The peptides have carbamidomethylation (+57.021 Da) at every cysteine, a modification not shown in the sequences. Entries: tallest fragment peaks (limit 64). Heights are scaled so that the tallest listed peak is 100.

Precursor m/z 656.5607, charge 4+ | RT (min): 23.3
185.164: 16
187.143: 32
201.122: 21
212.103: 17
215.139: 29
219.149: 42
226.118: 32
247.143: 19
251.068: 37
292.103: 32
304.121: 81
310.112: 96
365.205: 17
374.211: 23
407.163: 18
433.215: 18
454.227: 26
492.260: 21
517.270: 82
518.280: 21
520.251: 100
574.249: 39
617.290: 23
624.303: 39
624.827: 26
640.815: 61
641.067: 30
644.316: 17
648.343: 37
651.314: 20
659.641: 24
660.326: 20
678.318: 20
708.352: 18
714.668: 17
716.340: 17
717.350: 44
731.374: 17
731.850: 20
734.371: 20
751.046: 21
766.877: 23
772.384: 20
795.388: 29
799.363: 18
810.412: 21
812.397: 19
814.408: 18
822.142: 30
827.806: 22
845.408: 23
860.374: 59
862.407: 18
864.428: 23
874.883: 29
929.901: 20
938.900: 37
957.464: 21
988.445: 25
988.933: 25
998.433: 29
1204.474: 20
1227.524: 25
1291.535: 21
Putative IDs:
1. HGDPLKVEDVNKFDQM[Oxidation]HYYGSK	fairly high, 90%
Calculated mass: 2622.2173 Da; Cleavages seen: 8 of 21; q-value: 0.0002; Neutral mass: 2622.214 Da; Stretches of unproven order: H1-D3, E8-K12, F13-H17, Y19-K22
What each peak is: 520.251 b5, 310.112 b3, 938.900 y15^2, 648.343 b6, 292.103 b3-H2O, 454.227 y4, 988.445 y16^2, 374.211 b7^2, 617.290 y5, 1291.535 y10, 929.901 y15-H2O^2, 407.163 b4, 365.205 b7-H2O^2, 731.374 b13-H2O^2

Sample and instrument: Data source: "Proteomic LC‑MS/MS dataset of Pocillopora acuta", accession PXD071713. The specimen is from Pocillopora acuta. Sample details: material: whole larvae (pool of 10); time: stage 4 settler. Digestion enzyme: trypsin. Recorded with HCD fragmentation (instrument: Q Exactive HF).